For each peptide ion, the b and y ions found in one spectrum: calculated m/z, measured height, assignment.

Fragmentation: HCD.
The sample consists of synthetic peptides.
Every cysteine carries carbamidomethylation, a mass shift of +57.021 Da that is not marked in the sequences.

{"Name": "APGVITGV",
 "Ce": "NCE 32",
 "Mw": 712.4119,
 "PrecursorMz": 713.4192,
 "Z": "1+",
 "MZ": [169.097, 175.108, 226.119, 276.155, 325.187, 389.239, 438.271, 488.308, 539.319, 596.340, 642.382],
 "int": [110, 30, 300, 120, 999, 100, 519, 10, 140, 70, 140],
 "ion": ["b2", "y2", "b3", "y3", "b4", "y4", "b5", "y5", "b6", "b7", "y7"]}

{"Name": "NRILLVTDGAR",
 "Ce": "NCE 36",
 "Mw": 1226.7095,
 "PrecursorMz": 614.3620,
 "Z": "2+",
 "MZ": [175.119, 271.151, 303.178, 418.204, 497.319, 519.252, 610.404, 618.321, 709.472, 731.405, 844.489, 925.547, 957.573, 982.568, 1053.605],
 "int": [450, 200, 999, 60, 40, 90, 160, 190, 150, 240, 300, 699, 310, 120, 80],
 "ion": ["y1", "b2", "y3", "y4", "b4", "y5", "b5", "y6", "b6", "y7", "y8", "b8", "y9", "b9", "b10"]}

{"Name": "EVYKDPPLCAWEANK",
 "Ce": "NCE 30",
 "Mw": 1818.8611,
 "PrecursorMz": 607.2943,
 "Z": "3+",
 "MZ": [147.113, 229.118, 261.156, 324.161, 332.193, 359.680, 415.208, 439.695, 461.235, 544.763, 593.290, 635.304, 647.315, 650.803, 714.851, 718.352, 732.356, 796.382, 878.383, 942.493, 991.467, 1088.519, 1173.561, 1185.572, 1300.599],
 "int": [120, 150, 200, 20, 310, 20, 50, 140, 360, 30, 370, 110, 729, 20, 90, 839, 190, 230, 999, 180, 170, 80, 20, 230, 50],
 "ion": ["y1", "b2", "y2", "y5^2", "y3", "y6^2", "b7^2", "y7^2", "y4", "y9^2", "y10^2", "b5", "y5", "y11^2", "y12^2", "y6", "b6", "y13^2", "y7", "b8", "y8", "y9", "b10", "y10", "y11"]}

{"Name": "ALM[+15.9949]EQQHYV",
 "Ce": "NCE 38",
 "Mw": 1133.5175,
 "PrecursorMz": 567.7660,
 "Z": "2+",
 "MZ": [118.086, 185.128, 281.150, 332.164, 337.666, 418.208, 461.206, 475.705, 546.267, 674.326, 717.324, 803.368, 950.404],
 "int": [50, 719, 470, 170, 20, 999, 60, 40, 130, 140, 40, 350, 300],
 "ion": ["y1", "b2", "y2", "b3", "y5^2", "y3", "b4", "y7^2", "y4", "y5", "b6", "y6", "y7"]}

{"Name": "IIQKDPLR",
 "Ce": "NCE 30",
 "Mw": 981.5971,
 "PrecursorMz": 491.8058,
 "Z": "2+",
 "MZ": [175.119, 227.175, 314.692, 355.234, 378.722, 385.256, 435.264, 500.283, 598.356, 628.378, 756.436, 869.520],
 "int": [130, 190, 30, 80, 130, 999, 330, 230, 150, 460, 909, 100],
 "ion": ["y1", "b2", "y5^2", "b3", "y6^2", "y3", "y7^2", "y4", "b5", "y5", "y6", "y7"]}

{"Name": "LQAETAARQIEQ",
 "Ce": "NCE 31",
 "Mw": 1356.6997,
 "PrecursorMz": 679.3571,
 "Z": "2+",
 "MZ": [242.150, 313.187, 442.230, 485.259, 543.277, 558.786, 614.314, 622.815, 673.363, 744.400, 815.437, 841.453, 916.485, 969.511, 1045.527, 1116.564, 1244.623],
 "int": [929, 240, 60, 10, 30, 20, 120, 30, 110, 210, 200, 50, 400, 50, 290, 999, 30],
 "ion": ["b2", "b3", "b4", "b9^2", "b5", "y10^2", "b6", "y11^2", "y5", "y6", "y7", "b8", "y8", "b9", "y9", "y10", "y11"]}

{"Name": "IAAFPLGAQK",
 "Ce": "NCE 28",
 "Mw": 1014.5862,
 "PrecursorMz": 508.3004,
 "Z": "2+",
 "MZ": [147.113, 185.128, 256.166, 275.171, 346.208, 380.721, 403.234, 516.314, 613.371, 760.435, 831.472, 902.509],
 "int": [50, 480, 370, 30, 20, 50, 100, 40, 999, 310, 709, 380],
 "ion": ["y1", "b2", "b3", "y2", "y3", "y7^2", "b4", "y5", "b6", "y7", "y8", "y9"]}

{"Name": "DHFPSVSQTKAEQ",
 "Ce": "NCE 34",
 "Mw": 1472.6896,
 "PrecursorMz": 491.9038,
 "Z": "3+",
 "MZ": [147.076, 253.093, 276.119, 347.156, 385.677, 396.198, 400.162, 475.251, 497.214, 576.299, 584.246, 683.315, 704.357, 770.347, 791.389],
 "int": [250, 599, 20, 30, 30, 10, 999, 150, 40, 370, 390, 130, 70, 20, 150],
 "ion": ["y1", "b2", "y2", "y3", "b7^2", "y7^2", "b3", "y4", "b4", "y5", "b5", "b6", "y6", "b7", "y7"]}

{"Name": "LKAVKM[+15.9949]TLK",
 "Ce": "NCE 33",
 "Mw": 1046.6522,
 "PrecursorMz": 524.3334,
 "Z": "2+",
 "MZ": [147.113, 242.186, 260.197, 313.223, 361.245, 394.739, 403.744, 412.292, 451.281, 467.791, 508.280, 540.387, 636.375, 735.443, 788.470, 806.480, 901.554, 934.575],
 "int": [210, 270, 60, 100, 60, 10, 120, 30, 20, 480, 90, 20, 210, 210, 80, 999, 40, 60],
 "ion": ["y1", "b2", "y2", "b3", "y3", "b7^2", "y7^2", "b4", "b8^2", "y8^2", "y4", "b5", "y5", "y6", "b7", "y7", "b8", "y8"]}

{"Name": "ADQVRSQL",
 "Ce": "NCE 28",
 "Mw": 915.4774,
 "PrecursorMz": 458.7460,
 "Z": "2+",
 "MZ": [132.102, 187.071, 315.130, 365.714, 503.294, 570.299, 602.362, 657.331, 730.421, 785.390, 845.448],
 "int": [310, 589, 340, 140, 659, 160, 949, 100, 999, 380, 260],
 "ion": ["y1", "b2", "b3", "y6^2", "y4", "b5", "y5", "b6", "y6", "b7", "y7"]}

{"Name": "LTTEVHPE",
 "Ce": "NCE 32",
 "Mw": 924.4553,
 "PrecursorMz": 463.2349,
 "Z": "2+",
 "MZ": [215.139, 245.113, 356.169, 382.172, 445.229, 481.241, 610.283, 711.331, 812.378],
 "int": [370, 909, 20, 539, 80, 260, 350, 999, 569],
 "ion": ["b2", "y2", "y6^2", "y3", "b4", "y4", "y5", "y6", "y7"]}

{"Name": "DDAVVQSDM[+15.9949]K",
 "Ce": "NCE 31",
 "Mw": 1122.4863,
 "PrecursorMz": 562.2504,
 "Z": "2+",
 "MZ": [147.113, 231.061, 294.148, 302.098, 362.171, 401.167, 409.175, 496.207, 500.235, 624.266, 723.334, 822.403, 893.440],
 "int": [80, 529, 180, 999, 30, 280, 50, 210, 30, 250, 799, 220, 90],
 "ion": ["y1", "b2", "y2", "b3", "y6^2", "b4", "y3", "y4", "b5", "y5", "y6", "y7", "y8"]}

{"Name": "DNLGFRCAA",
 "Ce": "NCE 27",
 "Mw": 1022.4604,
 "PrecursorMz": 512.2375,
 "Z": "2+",
 "MZ": [161.092, 230.077, 321.123, 343.161, 397.703, 400.183, 432.195, 467.714, 477.224, 624.292, 681.314, 703.352, 794.398, 863.383],
 "int": [20, 709, 20, 100, 150, 40, 20, 20, 140, 240, 999, 30, 280, 30],
 "ion": ["y2", "b2", "y3", "b3", "y7^2", "b4", "b7^2", "b8^2", "y4", "y5", "y6", "b6", "y7", "b7"]}